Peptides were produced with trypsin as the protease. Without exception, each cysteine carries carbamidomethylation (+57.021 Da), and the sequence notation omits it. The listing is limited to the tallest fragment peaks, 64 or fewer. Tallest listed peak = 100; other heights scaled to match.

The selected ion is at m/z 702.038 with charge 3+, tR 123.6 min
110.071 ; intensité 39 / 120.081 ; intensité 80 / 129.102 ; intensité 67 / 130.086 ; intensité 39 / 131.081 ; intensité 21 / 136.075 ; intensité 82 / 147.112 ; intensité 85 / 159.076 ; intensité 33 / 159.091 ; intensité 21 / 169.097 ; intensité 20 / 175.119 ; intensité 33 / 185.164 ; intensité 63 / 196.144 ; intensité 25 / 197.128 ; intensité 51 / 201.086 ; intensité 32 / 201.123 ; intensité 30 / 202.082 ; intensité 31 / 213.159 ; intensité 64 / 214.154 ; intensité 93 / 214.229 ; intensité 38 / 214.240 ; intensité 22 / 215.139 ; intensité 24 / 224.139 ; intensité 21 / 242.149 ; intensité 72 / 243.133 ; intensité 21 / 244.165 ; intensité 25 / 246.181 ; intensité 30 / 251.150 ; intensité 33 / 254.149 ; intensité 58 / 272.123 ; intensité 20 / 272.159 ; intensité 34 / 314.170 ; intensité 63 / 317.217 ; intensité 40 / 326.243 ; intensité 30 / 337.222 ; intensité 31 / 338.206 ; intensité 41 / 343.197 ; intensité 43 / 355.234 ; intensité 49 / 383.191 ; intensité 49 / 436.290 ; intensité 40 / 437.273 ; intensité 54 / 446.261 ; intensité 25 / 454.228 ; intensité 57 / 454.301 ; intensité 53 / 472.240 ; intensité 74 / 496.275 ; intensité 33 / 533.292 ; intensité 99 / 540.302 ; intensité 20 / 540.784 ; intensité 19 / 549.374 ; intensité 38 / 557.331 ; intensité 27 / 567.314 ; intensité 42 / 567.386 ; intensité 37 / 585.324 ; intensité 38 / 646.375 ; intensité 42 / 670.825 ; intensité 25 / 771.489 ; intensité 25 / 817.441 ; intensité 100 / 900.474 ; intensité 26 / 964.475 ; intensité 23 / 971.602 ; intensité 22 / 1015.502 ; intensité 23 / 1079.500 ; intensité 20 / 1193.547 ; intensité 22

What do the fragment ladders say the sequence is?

Precursor m/z = 702.038, charge = 3+, neutral mass = 2103.092 Da.

y ions: C-terminus first, starting mass water plus a proton (19.018):
y1 147.112: +128.094 = K
y2 246.181: +99.069 = V
y3 317.217: +71.036 = A
y4 446.261: +129.044 = E
y5 533.292: +87.031 = S
y6 646.375: +113.083 = L/I
y8 817.441: +171.066 = possibly G + N
y9 964.475: +147.034 = M(+15.99)
y10 1079.500: +115.025 = D
y11 1193.547: +114.047 = N
Gap between the last y ion and the whole peptide (MH+): 910.55 = an open gap

Take a proton (1.007) as the start and read the b series from the N-terminus:
b2 242.149: +241.142 = possibly L/I + Q
b3 355.234: +113.085 = L/I
b4 454.301: +99.067 = V
b5 567.386: +113.085 = L/I

Joining the ladders at b 567.386 and y 1193.547: 344.17 = an open gap

These singly charged ions give only part of the sequence: <241.142>LVL<344.17>NDM(+15.99)<171.066>LSEAVK. Each L may be isoleucine.

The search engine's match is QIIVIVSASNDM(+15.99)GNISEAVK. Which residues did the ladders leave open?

241.142: QI, 241.143 by calculation
344.17: VSAS, 344.170 by calculation
171.066: GN, 171.064 by calculation
Its calculated mass is 2103.088 Da, and the precursor gives 2103.092.

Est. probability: 0.99
Interpreted peaks: {"y1-18": 129.102, "y1-17": 130.086, "y1": 147.112, "a2": 214.154, "b2-18": 224.139, "b2": 242.149, "y2": 246.181, "y3": 317.217, "int(IIV)": 326.243, "b3-18": 337.222, "b3-17": 338.206, "b3": 355.234, "b4-18": 436.290, "b4-17": 437.273, "y4": 446.261, "b4": 454.301, "y5": 533.292, "b5-18": 549.374, "b5": 567.386, "y6": 646.375, "y8": 817.441, "y9-64": 900.474, "y9": 964.475, "y10-64": 1015.502, "y10": 1079.500, "y11": 1193.547}